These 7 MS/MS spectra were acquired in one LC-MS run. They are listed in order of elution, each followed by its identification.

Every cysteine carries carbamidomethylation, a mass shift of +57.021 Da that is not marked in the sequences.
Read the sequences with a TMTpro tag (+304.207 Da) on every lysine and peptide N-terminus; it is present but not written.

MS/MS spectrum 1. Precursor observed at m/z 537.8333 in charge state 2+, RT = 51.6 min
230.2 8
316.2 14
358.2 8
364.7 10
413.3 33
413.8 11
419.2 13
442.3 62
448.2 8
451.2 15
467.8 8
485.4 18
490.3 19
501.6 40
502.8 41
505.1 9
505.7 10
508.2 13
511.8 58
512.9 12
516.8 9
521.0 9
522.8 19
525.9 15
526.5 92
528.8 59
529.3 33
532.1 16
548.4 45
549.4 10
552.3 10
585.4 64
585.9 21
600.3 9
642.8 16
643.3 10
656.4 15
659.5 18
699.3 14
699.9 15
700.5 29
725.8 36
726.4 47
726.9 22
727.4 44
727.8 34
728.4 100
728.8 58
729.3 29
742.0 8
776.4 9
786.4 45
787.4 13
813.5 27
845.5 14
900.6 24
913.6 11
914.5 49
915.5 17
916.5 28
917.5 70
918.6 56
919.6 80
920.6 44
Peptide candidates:
- NAPILSR (90%)
Monoisotopic mass: 1073.6518 Da | Source protein: NAD-specific glutamate dehydrogenase, large form (KY5_3163c, A0A291Q8Z4)
Peak annotations:
y_5	585.4
y_6	656.4
b_1	419.2
b_2	490.3
b_4	700.5
b_5	813.5
b_6	900.6
y_3-NH3	358.2
precursor-H2O 2+	528.8

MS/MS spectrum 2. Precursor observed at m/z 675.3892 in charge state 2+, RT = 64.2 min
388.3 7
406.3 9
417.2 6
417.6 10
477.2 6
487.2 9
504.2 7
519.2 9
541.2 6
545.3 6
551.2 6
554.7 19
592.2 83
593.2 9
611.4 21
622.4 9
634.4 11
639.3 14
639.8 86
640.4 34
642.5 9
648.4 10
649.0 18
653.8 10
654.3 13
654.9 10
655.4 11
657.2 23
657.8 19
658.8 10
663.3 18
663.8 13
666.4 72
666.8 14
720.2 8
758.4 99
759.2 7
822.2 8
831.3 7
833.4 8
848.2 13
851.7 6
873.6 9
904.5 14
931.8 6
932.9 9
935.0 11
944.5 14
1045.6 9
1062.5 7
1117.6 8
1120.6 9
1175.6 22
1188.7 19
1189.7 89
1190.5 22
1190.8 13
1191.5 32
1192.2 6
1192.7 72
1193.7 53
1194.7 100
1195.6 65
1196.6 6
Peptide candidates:
- TADQLASALR (99%)
Monoisotopic mass: 1348.7635 Da
Peak annotations:
y_7	758.4
y_9	944.5
b_1	406.3
b_2	477.2
b_3	592.2
b_4	720.2
b_5	833.4
b_6	904.5
b_8	1062.5
b_9	1175.6
b_8-NH3	1045.6
precursor-H2O 2+	666.4
b_3 isotope	593.2

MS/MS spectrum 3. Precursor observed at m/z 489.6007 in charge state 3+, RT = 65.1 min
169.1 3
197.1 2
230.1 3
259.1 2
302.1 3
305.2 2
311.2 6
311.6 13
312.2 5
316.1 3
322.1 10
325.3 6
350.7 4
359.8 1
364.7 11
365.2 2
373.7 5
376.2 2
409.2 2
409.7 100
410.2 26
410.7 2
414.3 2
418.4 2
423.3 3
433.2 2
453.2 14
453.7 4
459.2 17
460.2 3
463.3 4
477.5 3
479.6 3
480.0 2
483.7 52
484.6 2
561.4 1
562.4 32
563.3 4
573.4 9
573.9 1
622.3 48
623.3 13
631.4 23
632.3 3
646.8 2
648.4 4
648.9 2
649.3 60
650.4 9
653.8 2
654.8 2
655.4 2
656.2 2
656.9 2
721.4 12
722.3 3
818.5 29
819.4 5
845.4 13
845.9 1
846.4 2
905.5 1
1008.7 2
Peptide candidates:
- WASPVYHFR (99%)
Monoisotopic mass: 1465.7791 Da | Source protein: Putative cytochrome P450 hydroxylase (KY5_2597, A0A291Q7Z9)
Peak annotations:
y_2	322.1
y_3	459.2
y_3 2+	230.1
y_4	622.3
y_4 2+	311.6
y_5	721.4
y_6	818.5
y_6 2+	409.7
y_7	905.5
y_7 2+	453.2
b_2	562.4
b_3	649.3
b_4 2+	373.7
b_5	845.4
b_5 2+	423.3
b_6	1008.7
b_7 2+	573.4
b_8 2+	646.8
b_3-H2O	631.4
b_4-H2O 2+	364.7
a_1	463.3
precursor-H2O 3+	483.7
y_3 isotope	460.2
b_2 isotope	563.3
y_4 isotope	623.3
b_3-H2O isotope	632.3
b_3 isotope	650.4
y_5 isotope	722.3
y_6 isotope	819.4

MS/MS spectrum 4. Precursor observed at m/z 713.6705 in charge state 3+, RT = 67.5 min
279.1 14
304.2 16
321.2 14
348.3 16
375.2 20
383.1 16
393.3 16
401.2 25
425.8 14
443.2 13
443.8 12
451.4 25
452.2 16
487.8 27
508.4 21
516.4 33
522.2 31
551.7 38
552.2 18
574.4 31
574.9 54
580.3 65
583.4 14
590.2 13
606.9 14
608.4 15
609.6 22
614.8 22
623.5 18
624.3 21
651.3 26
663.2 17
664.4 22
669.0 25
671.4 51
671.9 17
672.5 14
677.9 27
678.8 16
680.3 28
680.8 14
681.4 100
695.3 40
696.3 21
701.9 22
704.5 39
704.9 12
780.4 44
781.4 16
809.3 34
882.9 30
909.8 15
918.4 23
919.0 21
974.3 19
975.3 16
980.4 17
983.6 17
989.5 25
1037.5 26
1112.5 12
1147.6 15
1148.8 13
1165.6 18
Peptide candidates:
- SSCTYAGAGSLEEFAER (99%)
Monoisotopic mass: 2137.9911 Da | Source protein: GMP reductase (guaB1, A0A291Q3B7)
Peak annotations:
y_2	304.2
y_3	375.2
y_4	522.2
y_5	651.3
y_6	780.4
y_8	980.4
y_9	1037.5
y_11	1165.6
y_11 2+	583.4
b_7 2+	516.4
b_8 2+	551.7
b_9 2+	580.3
b_11 2+	680.3
b_13 2+	809.3
b_14 2+	882.9
b_15 2+	918.4
b_11-H2O 2+	671.4
a_2	451.4
y_6 isotope	781.4

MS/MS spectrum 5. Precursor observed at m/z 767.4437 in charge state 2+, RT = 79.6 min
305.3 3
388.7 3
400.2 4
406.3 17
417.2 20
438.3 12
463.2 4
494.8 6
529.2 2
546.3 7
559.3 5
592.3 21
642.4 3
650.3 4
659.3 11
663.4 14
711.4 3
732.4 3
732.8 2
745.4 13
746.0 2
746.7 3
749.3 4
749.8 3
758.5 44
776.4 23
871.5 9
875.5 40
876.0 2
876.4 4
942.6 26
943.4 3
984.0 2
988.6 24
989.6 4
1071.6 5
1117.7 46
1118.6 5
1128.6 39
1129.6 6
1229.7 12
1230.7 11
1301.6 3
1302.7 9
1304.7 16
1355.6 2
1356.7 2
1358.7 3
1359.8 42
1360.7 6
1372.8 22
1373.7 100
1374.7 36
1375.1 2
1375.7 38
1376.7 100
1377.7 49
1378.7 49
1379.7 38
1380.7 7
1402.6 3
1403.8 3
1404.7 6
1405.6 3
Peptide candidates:
- TGEALVIELER (99%)
Monoisotopic mass: 1532.8735 Da | Source protein: Small ribosomal subunit protein uS4 (rpsD, A0A291Q476)
Peak annotations:
y_3	417.2
y_4	546.3
y_5	659.3
y_7	871.5
y_8	942.6
y_9	1071.6
y_10	1128.6
b_1	406.3
b_2	463.2
b_3	592.3
b_4	663.4
b_5	776.4
b_6	875.5
b_7	988.6
b_8	1117.7
b_10	1359.8
y_3-NH3	400.2
y_4-NH3	529.2
y_5-NH3	642.4
y_8 isotope	943.4
b_7 isotope	989.6
b_8 isotope	1118.6
y_10 isotope	1129.6
b_10 isotope	1360.7

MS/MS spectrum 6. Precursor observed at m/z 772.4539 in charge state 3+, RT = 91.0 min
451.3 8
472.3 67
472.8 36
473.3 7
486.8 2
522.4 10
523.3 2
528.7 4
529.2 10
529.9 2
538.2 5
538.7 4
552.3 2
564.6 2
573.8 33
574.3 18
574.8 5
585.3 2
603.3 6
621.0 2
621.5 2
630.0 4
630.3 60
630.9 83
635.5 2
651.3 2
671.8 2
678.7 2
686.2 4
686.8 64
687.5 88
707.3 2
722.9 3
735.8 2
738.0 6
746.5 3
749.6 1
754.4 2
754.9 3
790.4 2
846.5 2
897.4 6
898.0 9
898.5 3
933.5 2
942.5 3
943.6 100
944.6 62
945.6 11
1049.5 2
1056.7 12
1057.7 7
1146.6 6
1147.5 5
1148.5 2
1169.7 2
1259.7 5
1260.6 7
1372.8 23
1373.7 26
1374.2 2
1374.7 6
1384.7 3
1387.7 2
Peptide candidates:
- LDAGELDGAILPPNLAK (99%)
Monoisotopic mass: 2314.3393 Da | Source protein: Nickel ABC transporter, periplasmic nickel-binding protein nikA2 (KY5_0784c, A0A291Q2H3)
Peak annotations:
y_1	451.3
y_2	522.4
y_3	635.5
y_5	846.5
y_6	943.6
y_6 2+	472.3
y_7	1056.7
y_8 2+	585.3
b_5	790.4
b_8 2+	538.2
b_9	1146.6
b_9 2+	573.8
b_10	1259.7
b_10 2+	630.3
b_11	1372.8
b_11 2+	686.8
b_15 2+	898.0
b_8-H2O 2+ or y_7 2+	529.2
y_2 isotope	523.3
y_6 isotope	944.6
y_7 isotope	1057.7
b_9 isotope	1147.5

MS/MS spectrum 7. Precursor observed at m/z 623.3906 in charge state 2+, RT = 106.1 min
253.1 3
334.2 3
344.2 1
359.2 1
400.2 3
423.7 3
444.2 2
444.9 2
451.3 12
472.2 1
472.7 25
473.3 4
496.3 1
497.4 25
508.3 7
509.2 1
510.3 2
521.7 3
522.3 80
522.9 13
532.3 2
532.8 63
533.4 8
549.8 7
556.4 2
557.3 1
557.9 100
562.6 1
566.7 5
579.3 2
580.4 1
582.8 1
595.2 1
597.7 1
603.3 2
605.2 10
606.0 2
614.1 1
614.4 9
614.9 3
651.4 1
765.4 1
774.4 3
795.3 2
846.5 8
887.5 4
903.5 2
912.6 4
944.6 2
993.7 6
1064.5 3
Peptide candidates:
- AVDALLGVAL (90%)
Monoisotopic mass: 1244.7665 Da | Source protein: L-cysteine:1D-myo-inositol 2-amino-2-deoxy-alpha-D-glucopyranoside ligase (mshC, A0ABY3WPV5)
Peak annotations:
b_5	774.4
b_6	887.5
b_7	944.6
precursor-H2O 2+	614.4

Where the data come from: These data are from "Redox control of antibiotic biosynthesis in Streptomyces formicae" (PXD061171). organism=Streptomyces formicae. Sample details: material: whole-cell biomass; medium: SFM agar; time: 5 days growth. The sample was digested using trypsin. MS instrument: Orbitrap Eclipse | fragmentation: CID. Fragments were measured at unit resolution, so match them within 0.5 m/z.